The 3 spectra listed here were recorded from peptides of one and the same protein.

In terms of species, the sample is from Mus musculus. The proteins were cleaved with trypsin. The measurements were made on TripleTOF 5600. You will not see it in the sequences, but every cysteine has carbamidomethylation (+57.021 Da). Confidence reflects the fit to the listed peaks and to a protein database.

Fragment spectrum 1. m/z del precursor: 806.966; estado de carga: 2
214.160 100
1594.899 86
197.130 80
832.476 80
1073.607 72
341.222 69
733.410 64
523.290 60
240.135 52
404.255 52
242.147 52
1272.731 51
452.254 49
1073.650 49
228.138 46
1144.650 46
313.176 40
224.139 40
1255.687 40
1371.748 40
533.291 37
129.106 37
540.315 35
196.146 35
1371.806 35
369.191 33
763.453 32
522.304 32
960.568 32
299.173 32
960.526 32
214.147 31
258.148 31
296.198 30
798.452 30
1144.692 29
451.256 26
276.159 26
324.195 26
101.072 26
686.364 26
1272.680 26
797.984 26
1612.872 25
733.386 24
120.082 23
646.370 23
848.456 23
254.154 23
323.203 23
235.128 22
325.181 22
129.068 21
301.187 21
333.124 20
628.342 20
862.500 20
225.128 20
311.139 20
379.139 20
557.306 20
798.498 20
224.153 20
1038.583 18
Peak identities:
832.476 y7+
1073.607 y9+
341.222 b3+
733.410 y6+
523.290 b5-NH3+
404.255 y3+
242.147 b2+
1272.731 y11+
452.254 b4-NH3+
1144.650 y10+
224.139 b2-H2O+
1255.687 y11-NH3+
533.291 y4+
540.315 b5+
1371.806 y12+
763.453 b7-H2O+
522.304 b5-H2O+
299.173 internal VQA
960.526 y8+
258.148 y2-H2O+
798.452 parent-NH3++
276.159 y2+
324.195 b3-NH3+
101.072 a1+
646.370 y5+
323.203 b3-H2O+
628.342 y11-NH3++
862.500 b8-H2O+
Putative peptide: QLVQALQVSLEKEK
Probability: 99%
Could also be: n/a

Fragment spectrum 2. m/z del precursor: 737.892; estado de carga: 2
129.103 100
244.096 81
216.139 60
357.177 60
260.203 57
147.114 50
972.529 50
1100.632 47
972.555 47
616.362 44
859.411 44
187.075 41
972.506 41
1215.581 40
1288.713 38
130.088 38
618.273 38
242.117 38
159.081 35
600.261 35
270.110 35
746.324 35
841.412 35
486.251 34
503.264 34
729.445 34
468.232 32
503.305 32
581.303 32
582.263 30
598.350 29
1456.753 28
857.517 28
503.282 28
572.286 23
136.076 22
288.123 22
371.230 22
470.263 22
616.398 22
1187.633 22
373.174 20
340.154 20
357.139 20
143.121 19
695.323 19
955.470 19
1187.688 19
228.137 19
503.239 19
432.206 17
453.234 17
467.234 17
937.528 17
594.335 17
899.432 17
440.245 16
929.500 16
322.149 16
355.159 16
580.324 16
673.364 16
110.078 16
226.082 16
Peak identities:
129.103 y1-H2O+
357.177 internal DQL
147.114 y1+
972.529 y8+
1100.632 y9+
616.362 y5+
859.411 b8+
972.506 b9+
1215.581 b11+
1288.713 y11+
130.088 y1-NH3+
618.273 b6+
600.261 b6-H2O+
270.110 b3-H2O+
746.324 b7+
841.412 b8-H2O+
486.251 y4-NH3+
729.445 y6+
598.350 y5-H2O+
857.517 y7+
503.282 y4+
288.123 b3+
371.230 y3-H2O+
470.263 internal DQLI
357.139 b4-H2O+
955.470 b9-NH3+
503.239 b5+
432.206 internal TSKD
594.335 y10++
Putative peptide: DATSKDQLINELK
Probability: 99%
Could also be: n/a

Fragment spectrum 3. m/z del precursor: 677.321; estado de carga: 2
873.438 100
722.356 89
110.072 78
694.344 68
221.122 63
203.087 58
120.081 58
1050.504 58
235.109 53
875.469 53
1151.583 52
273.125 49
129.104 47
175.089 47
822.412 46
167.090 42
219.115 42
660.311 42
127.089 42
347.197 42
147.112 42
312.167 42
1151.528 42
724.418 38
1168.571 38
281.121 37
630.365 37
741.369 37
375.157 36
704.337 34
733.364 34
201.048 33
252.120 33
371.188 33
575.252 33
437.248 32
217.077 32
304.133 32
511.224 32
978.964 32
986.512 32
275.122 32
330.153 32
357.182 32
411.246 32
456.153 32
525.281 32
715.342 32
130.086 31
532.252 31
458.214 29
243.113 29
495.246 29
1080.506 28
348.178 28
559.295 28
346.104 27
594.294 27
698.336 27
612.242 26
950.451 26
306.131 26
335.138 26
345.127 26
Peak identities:
694.344 y6+
203.087 b2+
1050.504 y9+
1151.583 y10+
129.104 y1-H2O+
175.089 a2+
822.412 y7+
660.311 b6+
347.197 y3+
147.112 y1+
304.133 b3+
357.182 internal DLQ
130.086 y1-NH3+
532.252 b5+
Putative peptide: AMTDLQSM(+15.99)LEAK
Probability: 99%
Could also be: n/a

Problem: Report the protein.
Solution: Golgin subfamily A member 3 (Golga3, P55937).

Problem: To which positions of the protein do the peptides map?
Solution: AMTDLQSMLEAK (479-490), DATSKDQLINELK (854-866), QLVQALQVSLEKEK (1168-1181).

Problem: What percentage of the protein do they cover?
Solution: 3% coverage, from 39 of 1487 residues.